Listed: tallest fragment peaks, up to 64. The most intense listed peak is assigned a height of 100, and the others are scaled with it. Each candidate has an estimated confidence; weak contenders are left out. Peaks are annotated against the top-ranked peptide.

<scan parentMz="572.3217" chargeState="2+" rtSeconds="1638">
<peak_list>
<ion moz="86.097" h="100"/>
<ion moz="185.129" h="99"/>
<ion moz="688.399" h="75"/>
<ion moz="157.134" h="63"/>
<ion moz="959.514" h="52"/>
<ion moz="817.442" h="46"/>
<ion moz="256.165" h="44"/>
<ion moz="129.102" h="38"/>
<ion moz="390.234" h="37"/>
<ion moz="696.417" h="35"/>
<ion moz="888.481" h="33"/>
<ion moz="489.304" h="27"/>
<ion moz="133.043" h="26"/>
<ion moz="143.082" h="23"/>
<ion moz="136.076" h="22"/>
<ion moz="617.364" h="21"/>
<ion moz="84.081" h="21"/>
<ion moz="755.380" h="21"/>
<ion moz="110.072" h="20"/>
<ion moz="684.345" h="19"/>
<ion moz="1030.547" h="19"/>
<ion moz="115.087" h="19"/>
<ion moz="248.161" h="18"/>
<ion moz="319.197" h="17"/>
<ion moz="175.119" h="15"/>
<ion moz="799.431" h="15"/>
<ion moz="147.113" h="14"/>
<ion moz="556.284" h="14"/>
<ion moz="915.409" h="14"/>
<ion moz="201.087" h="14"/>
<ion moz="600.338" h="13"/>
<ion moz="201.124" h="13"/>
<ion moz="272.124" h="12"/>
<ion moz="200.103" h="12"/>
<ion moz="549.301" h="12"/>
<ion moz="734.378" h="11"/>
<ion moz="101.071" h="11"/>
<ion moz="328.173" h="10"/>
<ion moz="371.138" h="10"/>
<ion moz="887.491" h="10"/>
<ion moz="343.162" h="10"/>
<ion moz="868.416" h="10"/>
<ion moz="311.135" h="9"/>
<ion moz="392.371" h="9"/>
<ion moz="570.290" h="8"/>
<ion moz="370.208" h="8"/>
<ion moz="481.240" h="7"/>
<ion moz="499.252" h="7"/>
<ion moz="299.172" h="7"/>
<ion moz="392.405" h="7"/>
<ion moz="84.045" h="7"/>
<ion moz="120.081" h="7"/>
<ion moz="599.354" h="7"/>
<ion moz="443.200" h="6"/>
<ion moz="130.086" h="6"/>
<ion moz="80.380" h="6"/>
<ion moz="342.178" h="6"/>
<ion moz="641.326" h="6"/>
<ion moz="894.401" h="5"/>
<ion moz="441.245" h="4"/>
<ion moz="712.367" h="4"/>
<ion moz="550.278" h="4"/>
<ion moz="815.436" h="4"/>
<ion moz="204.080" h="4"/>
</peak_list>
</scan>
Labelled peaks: 147.113 [y1 +K] | 248.161 [y2 +T] | 319.197 [y3 +A] | 390.234 [y4 +A] | 489.304 [y5 +V] | 617.364 [y6 +Q] | 688.399 [y7 +A] | 817.442 [y8 +Q[Deamidated]] | 888.481 [y9 +A] | 959.514 [y10 +A] | 1030.547 [y11 +A] | 185.129 [b2 +LA] | 256.165 [b3 +A] | 129.102 [y1-H2O] | 130.086 [y1-NH3] | 599.354 [y6-H2O] | 600.338 [y6-NH3] | 799.431 [y8-H2O] | 157.134 [a2] | 115.087 [internal AA-CO] | 143.082 [internal AA] | 200.103 [internal AQ] | 201.087 [internal AQ[Deamidated]] | 272.124 [internal AAQ[Deamidated]] | 299.172 [internal AQV] | 343.162 [internal AAAQ[Deamidated]] | 370.208 [internal AQVA] | 84.045 [immonium Q-NH3] | 84.081 [immonium K-NH3] | 86.097 [immonium L/I] | 101.071 [immonium Q]
Best candidate: LAAAQ[Deamidated]AQVAATK
Confidence in the match: secure
Mods: deamidation on Q5 | Chemical formula: C49H86N14O17 | Monoisotopic mass: 1142.6295 Da | Share of listed intensity explained: 71% | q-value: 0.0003 | Protein match: Pyruvate, phosphate dikinase (ppdK, A0A0B7GVS2)

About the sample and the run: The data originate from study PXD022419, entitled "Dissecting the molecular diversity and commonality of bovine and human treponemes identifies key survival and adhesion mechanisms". Sample conditions: organism: Treponema phagedenis; material: cell pellet. The digestion used trypsin. What were the spectra measured on? Q Exactive.